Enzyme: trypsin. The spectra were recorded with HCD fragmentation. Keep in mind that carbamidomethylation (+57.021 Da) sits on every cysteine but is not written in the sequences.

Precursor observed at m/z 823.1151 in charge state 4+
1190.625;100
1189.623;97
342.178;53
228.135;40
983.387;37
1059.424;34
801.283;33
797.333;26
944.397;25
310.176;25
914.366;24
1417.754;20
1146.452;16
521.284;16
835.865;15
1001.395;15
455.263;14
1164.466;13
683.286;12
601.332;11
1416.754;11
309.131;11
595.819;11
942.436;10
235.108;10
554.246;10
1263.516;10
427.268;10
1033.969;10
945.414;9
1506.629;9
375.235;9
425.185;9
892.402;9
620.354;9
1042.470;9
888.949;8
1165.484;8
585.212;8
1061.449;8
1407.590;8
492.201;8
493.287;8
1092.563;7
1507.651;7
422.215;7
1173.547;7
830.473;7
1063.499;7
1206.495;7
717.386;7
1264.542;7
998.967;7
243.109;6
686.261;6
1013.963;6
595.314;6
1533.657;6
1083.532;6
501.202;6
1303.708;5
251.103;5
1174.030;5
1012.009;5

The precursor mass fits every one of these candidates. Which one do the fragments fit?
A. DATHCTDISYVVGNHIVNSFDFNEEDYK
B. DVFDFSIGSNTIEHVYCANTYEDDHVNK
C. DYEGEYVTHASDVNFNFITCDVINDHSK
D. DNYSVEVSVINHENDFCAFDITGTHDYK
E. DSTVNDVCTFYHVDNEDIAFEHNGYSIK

The answer is A. Matched ions (b and y): 26 for A, 0 for B, 2 for C, 1 for D and 0 for E.

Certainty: 99%
Matched peaks: 310.176 y2, 554.246 y4, 683.286 y5, 797.333 y6, 944.397 y7, 1059.424 y8, 1206.495 y9, 1407.590 y11, 1506.629 y12, 1013.963 y17^2, 1063.499 y18^2, 425.185 b4, 585.212 b5, 686.261 b6, 801.283 b7, 914.366 b8, 1001.395 b9, 501.202 b9^2, 1164.466 b10, 1263.516 b11, 1533.657 b14, 835.865 b15^2, 892.402 b16^2, 998.967 b18^2, 1042.470 b19^2, 1173.547 b21^2, 983.387 b9-H2O, 492.201 b9-H2O^2, 1146.452 b10-H2O, 1033.969 b19-NH3^2, 235.108 internal SF, 251.103 internal SY, 309.131 internal GNH, 422.215 internal GNHI
Another precursor seems to contribute: VQNLPFDLVQDSIR, 2+, precursor 822.44. Ions: 228.135 b2, 342.178 b3, 375.235 y3, 455.263 b4, 717.386 y6, 830.473 y7, 1092.563 y9, 1189.623 y10, 1416.754 y12